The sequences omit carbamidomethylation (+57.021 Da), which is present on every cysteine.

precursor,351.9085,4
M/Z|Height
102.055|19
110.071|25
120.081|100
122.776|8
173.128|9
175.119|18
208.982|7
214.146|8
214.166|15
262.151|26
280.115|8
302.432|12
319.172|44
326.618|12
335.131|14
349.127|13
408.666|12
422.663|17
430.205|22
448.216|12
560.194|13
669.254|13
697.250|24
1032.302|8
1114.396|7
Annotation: 120.081 -> Imm-F | 319.172 -> y3 | 262.151 -> y2 | 110.071 -> Imm-H | 697.250 -> b5 | 430.205 -> y4-H2O | 102.055 -> Imm-E | 175.119 -> y1 | 422.663 -> b6²⁺ | 669.254 -> a5 | 349.127 -> b5²⁺ | 560.194 -> b4 | 448.216 -> y4
Match: CFDHHFLEGSR 0.99
Modifications: only the fixed ones
Chemical formula: C61H85N19O18S
Explained intensity: 74%
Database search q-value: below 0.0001
Protein: Coagulation factor XIII B chain (F13B, P05160)
Location: 553-563
Species: Homo sapiens
Precursor neutral mass: 1403.605 Da

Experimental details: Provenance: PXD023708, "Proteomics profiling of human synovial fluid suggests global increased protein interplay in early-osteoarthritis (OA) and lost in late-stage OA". The material is from Homo sapiens. The sample: material: synovial fluid; clinical group: knee osteoarthritis. Proteolysis: trypsin. The fragmentation method was HCD, and the measurements were made on Q Exactive HF-X.